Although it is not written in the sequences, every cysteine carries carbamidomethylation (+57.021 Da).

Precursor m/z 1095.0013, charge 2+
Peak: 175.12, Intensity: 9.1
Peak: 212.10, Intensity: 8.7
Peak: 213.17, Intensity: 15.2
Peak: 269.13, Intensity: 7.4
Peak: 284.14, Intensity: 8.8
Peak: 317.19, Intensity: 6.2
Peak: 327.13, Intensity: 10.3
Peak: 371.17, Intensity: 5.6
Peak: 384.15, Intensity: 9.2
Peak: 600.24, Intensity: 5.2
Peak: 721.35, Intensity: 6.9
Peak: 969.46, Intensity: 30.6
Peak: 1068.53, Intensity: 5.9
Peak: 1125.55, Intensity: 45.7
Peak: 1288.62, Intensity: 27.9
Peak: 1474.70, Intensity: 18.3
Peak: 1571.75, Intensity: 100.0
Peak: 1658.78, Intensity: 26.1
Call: FGPNDSPWYGVTFSSTEAAR, very high
Modifications: none
Calculated monoisotopic mass: 2187.9861 Da
Share of listed intensity explained: 96%
Cleavages seen: 10 of 19
Ion assignments:
* 1571.75 = y14
* 1125.55 = y11
* 969.46 = y9
* 1288.62 = y12
* 1658.78 = y15
* 1474.70 = y13
* 327.13 = int PND
* 384.15 = int GPND
* 175.12 = y1
* 284.14 = b3-H2O
* 212.10 = int PN
* 269.13 = int GPN
* 721.35 = y7
* 317.19 = y3
* 1068.53 = y10
* 371.17 = int SPW
* 600.24 = b6-H2O

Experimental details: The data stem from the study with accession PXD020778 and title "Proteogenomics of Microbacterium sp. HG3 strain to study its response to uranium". Source organism: Microbacterium sp. The sample: strain: HG3. Protease for the digest: trypsin. Acquisition instrument: Q Exactive HF.